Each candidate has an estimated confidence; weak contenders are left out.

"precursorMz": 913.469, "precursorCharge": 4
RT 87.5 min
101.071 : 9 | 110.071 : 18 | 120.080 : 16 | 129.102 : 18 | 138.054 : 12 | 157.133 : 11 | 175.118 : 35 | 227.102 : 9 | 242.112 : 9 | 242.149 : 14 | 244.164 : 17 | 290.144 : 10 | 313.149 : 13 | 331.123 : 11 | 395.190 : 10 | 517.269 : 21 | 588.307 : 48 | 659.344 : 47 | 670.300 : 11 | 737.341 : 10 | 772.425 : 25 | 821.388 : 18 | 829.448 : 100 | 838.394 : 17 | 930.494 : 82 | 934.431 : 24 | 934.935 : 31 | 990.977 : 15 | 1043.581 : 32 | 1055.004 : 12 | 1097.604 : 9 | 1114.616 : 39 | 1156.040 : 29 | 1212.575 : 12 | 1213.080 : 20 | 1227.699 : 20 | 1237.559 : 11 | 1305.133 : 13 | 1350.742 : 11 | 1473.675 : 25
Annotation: 829.45 -> y8, 930.49 -> y9, 588.31 -> y5, 659.34 -> y6, 1114.62 -> y11, 175.12 -> y1, 1043.58 -> y10, 934.94 -> b16++ 13C, 1156.04 -> b20++, 1473.68 -> b12, 772.43 -> y7, 934.43 -> b16++, 517.27 -> y4, 1213.08 -> b21++ 13C, 1227.70 -> y12, 110.07 -> immonium H, 821.39 -> b14++, 120.08 -> immonium F, 990.98 -> b17++, 242.15 -> int LQ, 1212.58 -> b21++, 1055.00 -> b18++, 331.12 -> int QSD, 1237.56 -> b10, 670.30 -> int PELQSD, 290.14 -> y2, 395.19 -> int PAPE, 737.34 -> b12++, 101.07 -> immonium Q, 227.10 -> int PE
Best hit: KMMDEFEVNIHVPAPELQSDIIAITGLAANLDR - confident
Chemical formula: C160H260N42O51S2; Protein match: Vigilin (HDLBP, Q00341); Residues: 997-1029; Organism: Homo sapiens

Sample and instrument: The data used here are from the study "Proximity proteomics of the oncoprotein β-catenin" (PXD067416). This one is from Homo sapiens. Sample conditions: strain: HEK293T; material: cells, streptavidin pull-down of biotinylated proteins; treatment: biotin; dose: 500 µM biotin; time: 3 h biotin labelling; medium: DMEM with 10% fetal bovine serum. For digestion, trypsin was used. MS instrument: LTQ Orbitrap Velos | fragmentation: HCD.